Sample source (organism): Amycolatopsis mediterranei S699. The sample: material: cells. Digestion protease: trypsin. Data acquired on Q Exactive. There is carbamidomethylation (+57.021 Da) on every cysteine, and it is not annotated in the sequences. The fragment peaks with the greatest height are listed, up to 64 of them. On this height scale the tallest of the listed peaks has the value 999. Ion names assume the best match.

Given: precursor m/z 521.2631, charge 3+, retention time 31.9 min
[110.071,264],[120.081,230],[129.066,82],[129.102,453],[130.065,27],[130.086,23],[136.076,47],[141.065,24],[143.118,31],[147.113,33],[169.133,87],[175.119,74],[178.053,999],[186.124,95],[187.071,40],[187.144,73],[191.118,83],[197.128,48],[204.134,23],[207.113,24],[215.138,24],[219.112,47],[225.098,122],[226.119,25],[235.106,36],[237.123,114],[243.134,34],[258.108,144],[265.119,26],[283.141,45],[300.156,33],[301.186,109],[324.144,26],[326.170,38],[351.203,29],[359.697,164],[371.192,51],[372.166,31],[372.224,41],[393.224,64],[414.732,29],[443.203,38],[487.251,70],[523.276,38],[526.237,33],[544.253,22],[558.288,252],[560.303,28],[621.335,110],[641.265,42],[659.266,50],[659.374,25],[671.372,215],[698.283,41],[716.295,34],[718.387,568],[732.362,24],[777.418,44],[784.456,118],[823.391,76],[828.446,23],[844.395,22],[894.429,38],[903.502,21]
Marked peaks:
y1 +R	175.119
y3 +FA	393.224
y5 +VE	621.335
y6 +P	718.387
y6^2	359.697
y8 +GK	903.502
b2 +HS	225.098
b3 +F	372.166
b4 +A	443.203
b5 +T	544.253
b7 +DG	716.295
b8 +K	844.395
b5-H2O	526.237
b6-H2O	641.265
b7-H2O	698.283
internal-PVE	326.170
imm H	110.071
imm F	120.081
Proposed peptide: HSFATDGKPVEFAR
Reliability: very strong
Intensity explained: 32%
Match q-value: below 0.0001
Species: Amycolatopsis mediterranei